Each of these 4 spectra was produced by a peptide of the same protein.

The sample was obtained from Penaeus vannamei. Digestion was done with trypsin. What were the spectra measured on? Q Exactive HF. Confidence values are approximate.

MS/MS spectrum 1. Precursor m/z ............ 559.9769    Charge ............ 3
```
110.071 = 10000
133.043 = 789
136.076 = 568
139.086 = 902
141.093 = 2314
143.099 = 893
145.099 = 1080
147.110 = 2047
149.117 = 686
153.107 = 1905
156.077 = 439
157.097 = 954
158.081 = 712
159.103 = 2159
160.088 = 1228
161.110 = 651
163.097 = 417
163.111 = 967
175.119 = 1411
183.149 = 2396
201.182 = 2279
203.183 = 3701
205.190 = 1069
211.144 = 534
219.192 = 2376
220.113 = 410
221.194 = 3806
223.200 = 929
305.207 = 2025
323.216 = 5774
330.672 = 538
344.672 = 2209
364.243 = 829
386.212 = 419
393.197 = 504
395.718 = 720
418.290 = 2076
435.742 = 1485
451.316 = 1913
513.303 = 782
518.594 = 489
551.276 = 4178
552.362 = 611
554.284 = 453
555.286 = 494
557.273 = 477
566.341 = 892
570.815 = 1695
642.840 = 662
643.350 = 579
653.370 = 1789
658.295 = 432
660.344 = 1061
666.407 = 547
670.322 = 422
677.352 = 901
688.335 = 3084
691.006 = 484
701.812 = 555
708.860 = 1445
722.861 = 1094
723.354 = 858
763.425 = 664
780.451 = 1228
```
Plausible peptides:
1. (itraq8)-MDHPINNTK(itraq8) (very strong, 99%)
Ion assignments:
```
110.071 = 10000 <imm H>
133.043 = 789 <none>
136.076 = 568 <none>
139.086 = 902 <none>
141.093 = 2314 <none>
143.099 = 893 <none>
145.099 = 1080 <none>
147.110 = 2047 <none>
149.117 = 686 <none>
153.107 = 1905 <none>
156.077 = 439 <none>
157.097 = 954 <none>
158.081 = 712 <none>
159.103 = 2159 <none>
160.088 = 1228 <none>
161.110 = 651 <none>
163.097 = 417 <none>
163.111 = 967 <none>
175.119 = 1411 <none>
183.149 = 2396 <none>
201.182 = 2279 <none>
203.183 = 3701 <none>
205.190 = 1069 <none>
211.144 = 534 <none>
219.192 = 2376 <none>
220.113 = 410 <none>
221.194 = 3806 <none>
223.200 = 929 <none>
305.207 = 2025 <none>
323.216 = 5774 <none>
330.672 = 538 <none>
344.672 = 2209 <b3++>
364.243 = 829 <none>
386.212 = 419 <none>
393.197 = 504 <b4++>
395.718 = 720 <none>
418.290 = 2076 <none>
435.742 = 1485 <none>
451.316 = 1913 <y1+>
513.303 = 782 <none>
518.594 = 489 <none>
551.276 = 4178 <b2+>
552.362 = 611 <y2+>
554.284 = 453 <none>
555.286 = 494 <none>
557.273 = 477 <none>
566.341 = 892 <none>
570.815 = 1695 <none>
642.840 = 662 <none>
643.350 = 579 <none>
653.370 = 1789 <none>
658.295 = 432 <none>
660.344 = 1061 <a3+>
666.407 = 547 <y3+>
670.322 = 422 <b3-H2O+>
677.352 = 901 <none>
688.335 = 3084 <b3+>
691.006 = 484 <none>
701.812 = 555 <none>
708.860 = 1445 <none>
722.861 = 1094 <none>
723.354 = 858 <none>
763.425 = 664 <y4-NH3+>
780.451 = 1228 <y4+>
```

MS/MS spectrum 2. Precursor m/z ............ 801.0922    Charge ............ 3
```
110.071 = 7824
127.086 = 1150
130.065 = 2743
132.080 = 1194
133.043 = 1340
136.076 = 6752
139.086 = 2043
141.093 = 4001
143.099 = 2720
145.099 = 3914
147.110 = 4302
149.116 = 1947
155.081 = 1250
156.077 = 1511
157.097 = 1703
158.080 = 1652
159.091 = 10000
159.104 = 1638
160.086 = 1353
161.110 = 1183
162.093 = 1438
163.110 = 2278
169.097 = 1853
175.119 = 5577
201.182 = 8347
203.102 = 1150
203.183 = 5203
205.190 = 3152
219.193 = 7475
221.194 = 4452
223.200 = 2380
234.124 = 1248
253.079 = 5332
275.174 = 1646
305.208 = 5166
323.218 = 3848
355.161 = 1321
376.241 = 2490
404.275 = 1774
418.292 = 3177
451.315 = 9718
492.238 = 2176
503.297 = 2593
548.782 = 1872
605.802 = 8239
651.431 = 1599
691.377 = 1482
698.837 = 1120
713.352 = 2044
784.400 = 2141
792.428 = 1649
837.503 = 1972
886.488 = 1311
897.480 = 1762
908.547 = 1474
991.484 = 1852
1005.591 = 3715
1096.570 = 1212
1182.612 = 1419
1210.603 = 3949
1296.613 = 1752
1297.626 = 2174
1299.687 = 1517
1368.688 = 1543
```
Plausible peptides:
1. (itraq8)-RDDEYLNWPAGESLK(itraq8) (very strong, 99%)
Ion assignments:
```
110.071 = 7824 <none>
127.086 = 1150 <none>
130.065 = 2743 <none>
132.080 = 1194 <none>
133.043 = 1340 <none>
136.076 = 6752 <imm Y>
139.086 = 2043 <none>
141.093 = 4001 <none>
143.099 = 2720 <none>
145.099 = 3914 <none>
147.110 = 4302 <none>
149.116 = 1947 <none>
155.081 = 1250 <none>
156.077 = 1511 <none>
157.097 = 1703 <none>
158.080 = 1652 <none>
159.091 = 10000 <imm W>
159.104 = 1638 <none>
160.086 = 1353 <none>
161.110 = 1183 <none>
162.093 = 1438 <none>
163.110 = 2278 <none>
169.097 = 1853 <none>
175.119 = 5577 <none>
201.182 = 8347 <none>
203.102 = 1150 <none>
203.183 = 5203 <none>
205.190 = 3152 <none>
219.193 = 7475 <none>
221.194 = 4452 <none>
223.200 = 2380 <none>
234.124 = 1248 <none>
253.079 = 5332 <none>
275.174 = 1646 <none>
305.208 = 5166 <none>
323.218 = 3848 <none>
355.161 = 1321 <PAGE internal>
376.241 = 2490 <none>
404.275 = 1774 <none>
418.292 = 3177 <none>
451.315 = 9718 <y1+>
492.238 = 2176 <b5++>
503.297 = 2593 <y7++>
548.782 = 1872 <b6++>
605.802 = 8239 <b7++>
651.431 = 1599 <y3+>
691.377 = 1482 <b3+>
698.837 = 1120 <b8++>
713.352 = 2044 <none>
784.400 = 2141 <none>
792.428 = 1649 <none>
837.503 = 1972 <y5+>
886.488 = 1311 <none>
897.480 = 1762 <none>
908.547 = 1474 <y6+>
991.484 = 1852 <none>
1005.591 = 3715 <y7+>
1096.570 = 1212 <b6+>
1182.612 = 1419 <a7+>
1210.603 = 3949 <b7+>
1296.613 = 1752 <none>
1297.626 = 2174 <none>
1299.687 = 1517 <none>
1368.688 = 1543 <none>
```

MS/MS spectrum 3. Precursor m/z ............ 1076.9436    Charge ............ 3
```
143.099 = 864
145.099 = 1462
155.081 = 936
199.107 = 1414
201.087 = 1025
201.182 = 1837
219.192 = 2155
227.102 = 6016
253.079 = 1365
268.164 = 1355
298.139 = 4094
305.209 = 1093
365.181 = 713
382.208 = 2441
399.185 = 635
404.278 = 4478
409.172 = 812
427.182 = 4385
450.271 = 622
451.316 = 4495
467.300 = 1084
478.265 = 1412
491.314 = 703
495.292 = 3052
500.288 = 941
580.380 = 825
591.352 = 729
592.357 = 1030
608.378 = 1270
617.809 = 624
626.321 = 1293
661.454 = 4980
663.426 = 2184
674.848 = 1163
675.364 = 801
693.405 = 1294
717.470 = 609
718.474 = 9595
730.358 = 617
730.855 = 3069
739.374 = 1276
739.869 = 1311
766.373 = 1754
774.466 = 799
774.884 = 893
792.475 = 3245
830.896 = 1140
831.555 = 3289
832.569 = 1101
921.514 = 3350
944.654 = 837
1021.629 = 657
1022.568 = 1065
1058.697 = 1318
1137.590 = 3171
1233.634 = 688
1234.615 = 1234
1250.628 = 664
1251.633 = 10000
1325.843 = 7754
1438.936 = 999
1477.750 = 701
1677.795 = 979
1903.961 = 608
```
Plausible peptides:
1. (itraq8)-VSTTVETDNPEAEILPGLNLLGPIK(itraq8) (very strong, 99%)
Ion assignments:
```
143.099 = 864 <none>
145.099 = 1462 <none>
155.081 = 936 <PG internal>
199.107 = 1414 <PE-CO internal>
201.087 = 1025 <EA internal>
201.182 = 1837 <none>
219.192 = 2155 <none>
227.102 = 6016 <PE internal>
253.079 = 1365 <none>
268.164 = 1355 <LPG internal>
298.139 = 4094 <PEA internal>
305.209 = 1093 <whole tag>
365.181 = 713 <none>
382.208 = 2441 <PGLN internal>
399.185 = 635 <none>
404.278 = 4478 <b1+>
409.172 = 812 <none>
427.182 = 4385 <PEAE internal>
450.271 = 622 <none>
451.316 = 4495 <y1+>
467.300 = 1084 <none>
478.265 = 1412 <none>
491.314 = 703 <b2+>
495.292 = 3052 <PGLNL internal>
500.288 = 941 <none>
580.380 = 825 <none>
591.352 = 729 <none>
592.357 = 1030 <b3+>
608.378 = 1270 <PGLNLL internal>
617.809 = 624 <none>
626.321 = 1293 <none>
661.454 = 4980 <y3+>
663.426 = 2184 <y10++>
674.848 = 1163 <none>
675.364 = 801 <none>
693.405 = 1294 <b4+>
717.470 = 609 <none>
718.474 = 9595 <y4+>
730.358 = 617 <none>
730.855 = 3069 <none>
739.374 = 1276 <none>
739.869 = 1311 <none>
766.373 = 1754 <none>
774.466 = 799 <b5-H2O+>
774.884 = 893 <none>
792.475 = 3245 <b5+>
830.896 = 1140 <none>
831.555 = 3289 <y5+>
832.569 = 1101 <none>
921.514 = 3350 <b6+>
944.654 = 837 <y6+>
1021.629 = 657 <none>
1022.568 = 1065 <b7+>
1058.697 = 1318 <y7+>
1137.590 = 3171 <b8+>
1233.634 = 688 <b9-H2O+>
1234.615 = 1234 <b9-NH3+>
1250.628 = 664 <none>
1251.633 = 10000 <b9+>
1325.843 = 7754 <y10+>
1438.936 = 999 <y11+>
1477.750 = 701 <b11+>
1677.795 = 979 <b13+>
1903.961 = 608 <b15+>
```

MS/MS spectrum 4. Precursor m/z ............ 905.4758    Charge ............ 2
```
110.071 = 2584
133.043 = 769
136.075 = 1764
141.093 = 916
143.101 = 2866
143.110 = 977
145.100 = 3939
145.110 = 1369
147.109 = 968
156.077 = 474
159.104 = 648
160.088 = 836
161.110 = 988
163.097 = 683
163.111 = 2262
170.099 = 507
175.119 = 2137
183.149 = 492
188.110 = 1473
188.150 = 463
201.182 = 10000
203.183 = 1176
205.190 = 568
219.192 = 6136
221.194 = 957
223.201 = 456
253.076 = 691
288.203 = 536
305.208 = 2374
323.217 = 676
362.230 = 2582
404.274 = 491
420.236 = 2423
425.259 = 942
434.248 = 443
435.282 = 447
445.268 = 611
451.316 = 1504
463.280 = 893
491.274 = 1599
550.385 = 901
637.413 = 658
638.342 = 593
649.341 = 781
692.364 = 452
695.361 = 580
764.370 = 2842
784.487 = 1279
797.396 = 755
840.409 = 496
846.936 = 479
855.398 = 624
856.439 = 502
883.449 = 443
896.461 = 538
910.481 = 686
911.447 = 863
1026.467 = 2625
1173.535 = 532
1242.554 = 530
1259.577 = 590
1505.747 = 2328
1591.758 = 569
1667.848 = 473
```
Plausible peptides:
1. (itraq8)-GTGEDFDFSK(itraq8)V (very strong, 99%)
Ion assignments:
```
110.071 = 2584 <none>
133.043 = 769 <none>
136.075 = 1764 <none>
141.093 = 916 <none>
143.101 = 2866 <none>
143.110 = 977 <none>
145.100 = 3939 <none>
145.110 = 1369 <none>
147.109 = 968 <none>
156.077 = 474 <none>
159.104 = 648 <none>
160.088 = 836 <none>
161.110 = 988 <none>
163.097 = 683 <none>
163.111 = 2262 <none>
170.099 = 507 <none>
175.119 = 2137 <none>
183.149 = 492 <none>
188.110 = 1473 <none>
188.150 = 463 <none>
201.182 = 10000 <none>
203.183 = 1176 <none>
205.190 = 568 <none>
219.192 = 6136 <none>
221.194 = 957 <none>
223.201 = 456 <none>
253.076 = 691 <none>
288.203 = 536 <none>
305.208 = 2374 <none>
323.217 = 676 <none>
362.230 = 2582 <b1+>
404.274 = 491 <none>
420.236 = 2423 <none>
425.259 = 942 <none>
434.248 = 443 <none>
435.282 = 447 <a2+>
445.268 = 611 <b2-H2O+>
451.316 = 1504 <none>
463.280 = 893 <b2+>
491.274 = 1599 <none>
550.385 = 901 <y2+>
637.413 = 658 <y3+>
638.342 = 593 <none>
649.341 = 781 <b4+>
692.364 = 452 <none>
695.361 = 580 <none>
764.370 = 2842 <b5+>
784.487 = 1279 <y4+>
797.396 = 755 <none>
840.409 = 496 <none>
846.936 = 479 <b10++>
855.398 = 624 <none>
856.439 = 502 <none>
883.449 = 443 <a6+>
896.461 = 538 <none>
910.481 = 686 <none>
911.447 = 863 <b6+>
1026.467 = 2625 <b7+>
1173.535 = 532 <b8+>
1242.554 = 530 <b9-H2O+>
1259.577 = 590 <none>
1505.747 = 2328 <none>
1591.758 = 569 <none>
1667.848 = 473 <none>
```

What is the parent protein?
Rab GDP dissociation inhibitor (C7M84_002614, A0A3R7N6N6).

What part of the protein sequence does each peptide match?
RDDEYLNWPAGESLK (174-188), MDHPINNTK (285-293), VSTTVETDNPEAEILPGLNLLGPIK (334-358), GTGEDFDFSKV (405-415).

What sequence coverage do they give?
In residues: 60 of 424, or 14%.